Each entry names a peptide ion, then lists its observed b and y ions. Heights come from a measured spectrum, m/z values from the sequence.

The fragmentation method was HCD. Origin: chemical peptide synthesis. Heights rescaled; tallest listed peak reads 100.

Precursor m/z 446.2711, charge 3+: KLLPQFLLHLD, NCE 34
- 134.045=7.0 [y1]
- 226.665=3.0 [b4++]
- 242.186=6.0 [b2]
- 247.129=7.0 [y2]
- 290.694=5.0 [b5++]
- 305.682=6.0 [y5++]
- 355.270=100.0 [b3]
- 364.229=56.0 [b6++]
- 379.216=1.0 [y6++]
- 384.188=73.0 [y3]
- 452.323=19.0 [b4]
- 477.313=9.0 [b8++]
- 491.771=3.0 [y8++]
- 497.272=40.0 [y4]
- 580.382=39.0 [b5]
- 610.356=28.0 [y5]
- 727.450=14.0 [b6]
- 757.424=20.0 [y6]

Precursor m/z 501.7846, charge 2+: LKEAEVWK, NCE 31
- 147.113=24.0 [y1]
- 242.186=19.0 [b2]
- 333.192=42.0 [y2]
- 371.229=9.0 [b3]
- 432.261=12.0 [y3]
- 442.266=1.0 [b4]
- 445.243=51.0 [y7++]
- 561.303=6.0 [y4]
- 571.309=3.0 [b5]
- 632.340=24.0 [y5]
- 670.377=6.0 [b6]
- 761.383=100.0 [y6]
- 856.456=3.0 [b7]

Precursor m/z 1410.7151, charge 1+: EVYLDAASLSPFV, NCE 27
- 229.118=14.0 [b2]
- 265.155=11.0 [y2]
- 362.207=84.0 [y3]
- 392.182=90.0 [b3]
- 449.239=52.0 [y4]
- 505.266=20.0 [b4]
- 620.293=44.0 [b5]
- 691.330=78.0 [b6]
- 720.393=13.0 [y7]
- 762.367=100.0 [b7]
- 849.399=67.0 [b8]
- 962.483=24.0 [b9]
- 1049.515=49.0 [b10]